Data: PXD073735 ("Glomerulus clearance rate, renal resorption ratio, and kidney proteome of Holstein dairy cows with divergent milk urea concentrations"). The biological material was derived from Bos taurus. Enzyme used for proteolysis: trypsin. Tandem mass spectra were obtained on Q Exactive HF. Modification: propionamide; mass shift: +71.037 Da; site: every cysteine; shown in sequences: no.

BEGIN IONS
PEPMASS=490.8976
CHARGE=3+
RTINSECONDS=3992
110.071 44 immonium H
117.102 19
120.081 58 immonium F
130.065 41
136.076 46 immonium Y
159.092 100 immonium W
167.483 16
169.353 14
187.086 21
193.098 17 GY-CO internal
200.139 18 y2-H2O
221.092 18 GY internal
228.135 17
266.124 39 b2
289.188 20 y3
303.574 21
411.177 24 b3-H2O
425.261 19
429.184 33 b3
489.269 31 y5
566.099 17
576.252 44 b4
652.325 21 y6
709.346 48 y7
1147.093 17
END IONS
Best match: HQYFWGYAEAAK (99%)
PTMs: none
Formula: C71H91N17O18
Explained intensity: 73%
Protein: Microsomal glutathione S-transferase 2 (MGST2, Q2KJG4)
Species: Bos taurus
Measured neutral mass: 1469.671 Da